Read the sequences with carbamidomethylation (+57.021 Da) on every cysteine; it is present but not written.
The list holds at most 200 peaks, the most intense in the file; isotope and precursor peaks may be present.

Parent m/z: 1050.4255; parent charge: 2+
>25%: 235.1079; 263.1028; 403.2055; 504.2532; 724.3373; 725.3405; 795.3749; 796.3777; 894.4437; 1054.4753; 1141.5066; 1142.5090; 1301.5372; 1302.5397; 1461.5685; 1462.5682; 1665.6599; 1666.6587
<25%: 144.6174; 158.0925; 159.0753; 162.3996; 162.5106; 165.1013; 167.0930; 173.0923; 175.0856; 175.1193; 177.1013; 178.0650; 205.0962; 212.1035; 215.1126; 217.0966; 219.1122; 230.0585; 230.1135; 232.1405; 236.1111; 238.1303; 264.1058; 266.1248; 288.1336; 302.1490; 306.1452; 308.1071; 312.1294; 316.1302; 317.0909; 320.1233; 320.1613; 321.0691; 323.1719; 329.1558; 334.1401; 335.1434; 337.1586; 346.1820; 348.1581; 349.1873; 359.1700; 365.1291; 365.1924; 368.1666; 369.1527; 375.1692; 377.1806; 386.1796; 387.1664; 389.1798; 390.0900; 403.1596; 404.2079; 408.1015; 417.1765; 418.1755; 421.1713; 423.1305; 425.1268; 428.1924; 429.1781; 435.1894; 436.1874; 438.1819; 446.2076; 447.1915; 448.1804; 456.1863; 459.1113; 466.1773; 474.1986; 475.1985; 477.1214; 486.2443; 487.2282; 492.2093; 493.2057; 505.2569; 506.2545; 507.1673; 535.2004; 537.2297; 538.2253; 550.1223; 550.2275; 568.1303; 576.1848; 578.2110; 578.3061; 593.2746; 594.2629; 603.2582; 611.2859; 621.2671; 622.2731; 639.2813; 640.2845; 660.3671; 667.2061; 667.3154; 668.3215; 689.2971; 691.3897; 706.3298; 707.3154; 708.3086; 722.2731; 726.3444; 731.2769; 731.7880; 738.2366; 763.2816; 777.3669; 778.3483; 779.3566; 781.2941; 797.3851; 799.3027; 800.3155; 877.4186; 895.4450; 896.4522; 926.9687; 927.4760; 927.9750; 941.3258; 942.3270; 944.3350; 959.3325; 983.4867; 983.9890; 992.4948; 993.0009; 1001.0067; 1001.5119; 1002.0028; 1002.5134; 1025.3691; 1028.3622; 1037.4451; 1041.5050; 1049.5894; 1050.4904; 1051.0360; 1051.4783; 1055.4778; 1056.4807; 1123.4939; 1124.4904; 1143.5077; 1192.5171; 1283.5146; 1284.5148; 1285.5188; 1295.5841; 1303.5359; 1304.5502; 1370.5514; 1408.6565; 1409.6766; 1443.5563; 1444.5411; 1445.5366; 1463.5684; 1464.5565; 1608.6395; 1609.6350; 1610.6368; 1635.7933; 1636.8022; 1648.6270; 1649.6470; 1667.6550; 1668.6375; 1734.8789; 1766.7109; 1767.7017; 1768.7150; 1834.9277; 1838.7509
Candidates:
1. DFATGFCCSCVAGYTGNGR (confidence 99%)
Molecular formula: C86H126N26O30S3
Calculated mass: 2098.8295 Da
Mass error: +3.3 ppm
Explained intensity: 83%
Cleavages seen: 17 of 18
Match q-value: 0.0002
Order not shown by the fragments: D1-F2
Annotation: 158.0925 = y1-17, 159.0753 = int(TG), 173.0923 = int(AT), 175.1193 = y1, 177.1013 = int(GF-28), 205.0962 = int(GF), 212.1035 = int(ATG-18), 215.1126 = y2-17, 219.1122 = int(FA), 230.1135 = int(ATG), 232.1405 = y2, 235.1079 = a2, 236.1111 = a2 isotope, 263.1028 = b2, 264.1058 = b2 isotope, 302.1490 = int(FAT-18), 306.1452 = a3, 308.1071 = int(FC), 316.1302 = b3-18, 320.1613 = int(FAT), 321.0691 = int(CC), 329.1558 = y3-17, 334.1401 = b3, 335.1434 = b3 isotope, 346.1820 = y3, 365.1291 = int(GFC), 377.1806 = int(FATG), 386.1796 = y4-17, 390.0900 = int(CCS-18), 403.2055 = y4, 404.2079 = y4 isotope, 408.1015 = int(CCS), 417.1765 = b4-18, 418.1755 = int(SCVA), 435.1894 = b4, 466.1773 = int(TGFC), 474.1986 = b5-18, 475.1985 = b5-18 isotope, 486.2443 = y5-18, 487.2282 = y5-17, 492.2093 = b5, 504.2532 = y5, 505.2569 = y5 isotope, 507.1673 = int(CSCV), 568.1303 = int(CCSC), 611.2859 = a6, 621.2671 = b6-18, 622.2731 = b6-18 isotope, 639.2813 = b6, 640.2845 = b6 isotope, 667.3154 = y6, 668.3215 = y6 isotope, 706.3298 = y7-18, 707.3154 = y7-17, 724.3373 = y7, 725.3405 = y7 isotope, 726.3444 = y7 2nd isotope, 777.3669 = y8-18, 778.3483 = y8-17, 779.3566 = y8-17 isotope, 781.2941 = b7-18, 795.3749 = y8, 796.3777 = y8 isotope, 797.3851 = y8 2nd isotope, 799.3027 = b7, 877.4186 = y9-17, 894.4437 = y9, 895.4450 = y9 isotope, 896.4522 = y9 2nd isotope, 941.3258 = b8-18, 959.3325 = b8, 1028.3622 = b9-18, 1037.4451 = y10-17, 1054.4753 = y10, 1055.4778 = y10 isotope, 1056.4807 = y10 2nd isotope, 1123.4939 = y11-18, 1124.4904 = y11-18 isotope, 1141.5066 = y11, 1142.5090 = y11 isotope, 1143.5077 = y11 2nd isotope, 1284.5148 = y12-17, 1285.5188 = y12-17 isotope, 1301.5372 = y12, 1302.5397 = y12 isotope, 1303.5359 = y12 2nd isotope, 1304.5502 = y12 3rd isotope, 1443.5563 = y13-18, 1444.5411 = y13-17, 1445.5366 = y13-17 isotope, 1461.5685 = y13, 1462.5682 = y13 isotope, 1463.5684 = y13 2nd isotope, 1608.6395 = y14, 1609.6350 = y14 isotope, 1610.6368 = y14 2nd isotope, 1648.6270 = y15-17, 1665.6599 = y15, 1666.6587 = y15 isotope, 1667.6550 = y15 2nd isotope, 1766.7109 = y16, 1767.7017 = y16 isotope, 1768.7150 = y16 2nd isotope

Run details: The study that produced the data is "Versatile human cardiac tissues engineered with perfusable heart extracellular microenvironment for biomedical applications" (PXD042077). organism=Sus scrofa domesticus. Sample details: material: decellularized heart extracellular matrix hydrogel. Protease used: trypsin. Mass spectrometer: Q Exactive HF. Fragmentation method: HCD.